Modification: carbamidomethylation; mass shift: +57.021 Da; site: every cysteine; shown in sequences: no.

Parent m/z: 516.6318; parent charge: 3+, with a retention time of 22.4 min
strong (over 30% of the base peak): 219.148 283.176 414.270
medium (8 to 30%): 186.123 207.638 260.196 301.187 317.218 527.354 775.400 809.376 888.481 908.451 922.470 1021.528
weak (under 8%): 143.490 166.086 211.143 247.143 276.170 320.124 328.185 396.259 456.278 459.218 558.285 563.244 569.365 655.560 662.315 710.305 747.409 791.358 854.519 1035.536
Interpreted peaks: y2 +KL 260.196, y3 +G 317.218, y4 +P 414.270, y4(2+) 207.638, y5 +I 527.354, y8 +DVL 854.519, b2 +VF 247.143, b7 809.376, b8 +V 908.451, b9 +L 1021.528, y4-H2O 396.259, b7-H2O 791.358, a2 219.148, a3 276.170, internal GK 186.123, internal IP 211.143, internal PGK 283.176, internal FGD 320.124, internal DVL 328.185, internal KDVL 456.278
Peptide: VFGDFKDVLIPGKL
Match confidence: confident, 99%
Runners-up: n/a
Molecular formula: C75H118N16O19
Precursor error: -1.5 ppm
Share of listed intensity explained: 80%
Backbone bonds with an ion: 8 of 13
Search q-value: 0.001
Protein: Endoplasmic reticulum resident protein 44 (Erp44, Q9D1Q6)
Protein positions: 331-344
Precursor neutral mass: 1546.874 Da

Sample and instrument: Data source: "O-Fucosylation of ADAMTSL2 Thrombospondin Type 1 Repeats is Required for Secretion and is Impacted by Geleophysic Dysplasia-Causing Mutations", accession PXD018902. The analysed material came from Mus musculus. The study maps glycan modifications on the thrombospondin type 1 repeats of ADAMTSL2, including O-fucosylation, glucose-fucose elongation, C-mannosylation and N-glycosylation. Recombinant mouse ADAMTSL2 (wild type or the geleophysic dysplasia mutant S641L) was expressed in HEK293T cells, purified and digested with trypsin or chymotrypsin for glycopeptide mass spectrometry. Sample details: strain: HEK293T (expression host); material: purified recombinant ADAMTSL2-Myc-6xHis protein. The peptides come from proteins digested with chymotrypsin. These are HCD spectra acquired on Q Exactive.